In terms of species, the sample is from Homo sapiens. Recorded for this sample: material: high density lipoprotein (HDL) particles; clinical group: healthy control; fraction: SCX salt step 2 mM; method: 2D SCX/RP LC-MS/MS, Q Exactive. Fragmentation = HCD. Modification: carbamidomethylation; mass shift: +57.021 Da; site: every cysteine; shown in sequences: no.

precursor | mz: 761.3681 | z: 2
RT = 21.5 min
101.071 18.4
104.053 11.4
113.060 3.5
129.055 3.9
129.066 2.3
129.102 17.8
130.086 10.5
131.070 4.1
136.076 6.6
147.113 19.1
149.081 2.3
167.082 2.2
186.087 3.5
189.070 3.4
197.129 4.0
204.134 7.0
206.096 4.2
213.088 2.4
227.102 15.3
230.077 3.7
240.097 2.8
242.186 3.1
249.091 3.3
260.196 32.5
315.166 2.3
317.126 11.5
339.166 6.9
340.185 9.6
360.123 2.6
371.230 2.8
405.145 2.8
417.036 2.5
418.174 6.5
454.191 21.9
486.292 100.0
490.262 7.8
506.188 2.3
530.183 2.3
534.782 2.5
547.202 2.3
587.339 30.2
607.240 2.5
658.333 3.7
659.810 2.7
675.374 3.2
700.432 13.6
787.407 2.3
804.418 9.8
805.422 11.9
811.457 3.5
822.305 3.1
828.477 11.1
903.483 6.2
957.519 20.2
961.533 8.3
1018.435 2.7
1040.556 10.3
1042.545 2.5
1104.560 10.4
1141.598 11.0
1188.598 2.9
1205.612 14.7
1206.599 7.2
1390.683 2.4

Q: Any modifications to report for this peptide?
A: Modified: yes (oxidation on M5).

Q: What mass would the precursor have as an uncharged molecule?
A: Neutral mass: 1520.722 Da; formula: (m/z − 1.00728) × 2.

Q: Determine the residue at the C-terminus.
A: K (lysine).

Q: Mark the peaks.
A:
mz,ion
101.071,imm. Q
104.053,imm. M
129.102,y1-H2O
130.086,y1-NH3
147.113,y1
186.087,int(GQ)
189.070,b2
227.102,int(PE)
242.186,y2-H2O
249.091,int(TM[Oxidation])
260.196,y2
317.126,b3
340.185,int(PEL)
371.230,y3-H2O
405.145,int(M[Oxidation]EQ)
418.174,b4
486.292,y4
506.188,int(QTM[Oxidation]E)
547.202,b5-H2O
587.339,y5
658.333,y11-H2O^2
700.432,y6
811.457,y7-NH3
822.305,b7
828.477,y7
957.519,y8
1018.435,b9-H2O
1040.556,y9-CH4SO
1104.560,y9
1188.598,y10-NH3
1205.612,y10
1390.683,y12

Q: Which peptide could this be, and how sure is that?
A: MGQTM[Oxidation]EQLTPELK
Estimated probability: 99%